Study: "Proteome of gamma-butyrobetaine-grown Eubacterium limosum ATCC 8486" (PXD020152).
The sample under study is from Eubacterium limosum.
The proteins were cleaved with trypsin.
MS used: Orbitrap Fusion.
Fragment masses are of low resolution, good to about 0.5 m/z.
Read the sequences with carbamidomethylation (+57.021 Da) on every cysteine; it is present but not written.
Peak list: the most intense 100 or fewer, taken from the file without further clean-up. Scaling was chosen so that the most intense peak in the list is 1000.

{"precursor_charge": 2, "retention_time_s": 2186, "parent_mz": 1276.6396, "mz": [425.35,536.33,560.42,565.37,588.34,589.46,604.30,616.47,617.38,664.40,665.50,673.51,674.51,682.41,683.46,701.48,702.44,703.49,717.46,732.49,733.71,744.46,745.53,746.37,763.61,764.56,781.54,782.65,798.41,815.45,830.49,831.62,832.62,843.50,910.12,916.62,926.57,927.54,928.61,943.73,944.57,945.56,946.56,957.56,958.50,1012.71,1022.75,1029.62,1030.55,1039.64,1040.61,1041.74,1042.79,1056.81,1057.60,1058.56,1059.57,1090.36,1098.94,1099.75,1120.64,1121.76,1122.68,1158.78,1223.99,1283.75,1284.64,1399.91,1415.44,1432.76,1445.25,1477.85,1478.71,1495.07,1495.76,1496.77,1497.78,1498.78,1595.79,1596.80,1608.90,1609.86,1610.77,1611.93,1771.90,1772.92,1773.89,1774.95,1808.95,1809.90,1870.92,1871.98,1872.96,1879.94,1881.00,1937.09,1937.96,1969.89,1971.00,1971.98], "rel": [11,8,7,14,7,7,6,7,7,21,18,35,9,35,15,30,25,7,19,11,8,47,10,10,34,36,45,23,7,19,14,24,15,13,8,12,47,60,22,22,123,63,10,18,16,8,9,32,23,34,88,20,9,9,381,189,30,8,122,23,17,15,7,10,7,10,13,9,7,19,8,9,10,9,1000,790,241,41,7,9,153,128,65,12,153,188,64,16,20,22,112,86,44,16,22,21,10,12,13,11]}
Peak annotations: y6 (673.51), y7 (744.46), y13 (1495.76), y14 (1608.90), y15 (1771.90), y16 (1870.92), y19 2+ (1098.94), b6 (682.41), b7 (781.54), b8 (944.57), b9 (1057.60), b17 (1937.09), b6-H2O (664.40), b7-H2O (763.61), b7-NH3 (764.56), b8-H2O (926.57), b8-NH3 (927.54), b9-H2O (1039.64), b9-NH3 (1040.61), a9 (1029.62), y6 isotope (674.51), b6 isotope (683.46), y7 isotope (745.53), b7 isotope (782.65), b8-NH3 isotope (928.61), b8 isotope (945.56), b9-NH3 isotope (1041.74), b9 isotope (1058.56), y13 isotope (1496.77), y14 isotope (1609.86), y15 isotope (1772.92), y16 isotope (1871.98), b17 isotope (1937.96)
Ranking:
* ELNPEVVYIPDYYNVAGPIMQK: confident
Formula: C118H178N26O35S | Monoisotopic mass: 2551.2669 Da | Bond coverage: 8 of 21 | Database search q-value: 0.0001 | Observed mass: 2551.265 Da | Order taken from the database: E1-N3, P4-V6, P10-V15, P18-K22